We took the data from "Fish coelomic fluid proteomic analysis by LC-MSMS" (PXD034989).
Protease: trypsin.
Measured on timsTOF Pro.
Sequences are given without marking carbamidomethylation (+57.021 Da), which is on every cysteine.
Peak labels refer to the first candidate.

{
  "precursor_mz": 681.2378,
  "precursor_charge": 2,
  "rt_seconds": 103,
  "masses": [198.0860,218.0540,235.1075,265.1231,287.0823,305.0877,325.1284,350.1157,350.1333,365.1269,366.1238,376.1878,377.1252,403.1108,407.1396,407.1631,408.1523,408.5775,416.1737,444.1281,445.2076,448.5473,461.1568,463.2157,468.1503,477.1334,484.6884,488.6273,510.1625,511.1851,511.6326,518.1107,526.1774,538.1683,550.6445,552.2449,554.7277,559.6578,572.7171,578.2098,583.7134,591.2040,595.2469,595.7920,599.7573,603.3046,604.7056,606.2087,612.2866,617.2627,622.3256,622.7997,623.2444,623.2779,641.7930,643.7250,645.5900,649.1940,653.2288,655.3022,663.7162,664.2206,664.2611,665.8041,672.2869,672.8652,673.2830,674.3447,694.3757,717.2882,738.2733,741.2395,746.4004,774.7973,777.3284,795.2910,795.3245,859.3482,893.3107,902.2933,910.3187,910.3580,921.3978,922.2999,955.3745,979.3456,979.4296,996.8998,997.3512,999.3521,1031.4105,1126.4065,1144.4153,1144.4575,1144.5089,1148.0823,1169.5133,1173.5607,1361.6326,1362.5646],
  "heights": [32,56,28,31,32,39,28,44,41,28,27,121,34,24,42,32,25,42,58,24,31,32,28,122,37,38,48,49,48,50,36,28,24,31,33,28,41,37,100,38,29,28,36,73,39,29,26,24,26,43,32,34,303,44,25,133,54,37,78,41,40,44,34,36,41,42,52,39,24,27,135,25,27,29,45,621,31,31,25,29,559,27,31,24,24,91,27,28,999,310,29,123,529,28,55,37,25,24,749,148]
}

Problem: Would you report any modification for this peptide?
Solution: No reportable modification.

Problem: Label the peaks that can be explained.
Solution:
376.1878  y4
463.2157  y5
623.2444  y6
738.2733  y7
795.2910  y8
910.3187  y9
997.3512  y10
1144.4153  y11
572.7171  y11^2
365.1269  b3
445.2076  y5-H2O
979.3456  y10-H2O
1126.4065  y11-H2O
643.7250  y12-H2O^2
235.1075  internal-FS
350.1333  internal-FSD
510.1625  internal-CFSD

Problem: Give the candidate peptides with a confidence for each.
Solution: GCFSDGDCSGGDK [99%]

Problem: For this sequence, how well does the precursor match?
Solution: Error in ppm: -3.6 (calculated m/z 681.2403).

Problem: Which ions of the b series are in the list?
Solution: b3.

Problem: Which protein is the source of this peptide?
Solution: Fibroin heavy chain-like isoform X1 (LOC109047611, A0A9Q9VN19, Cyprinus carpio), residues 99 to 111; it is shared, with other genes numbering 9.

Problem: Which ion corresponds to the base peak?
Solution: The peak at m/z 997.3512 is assigned to y10, which represents the last 10 residues (SDGDCSGGDK), charge 1+.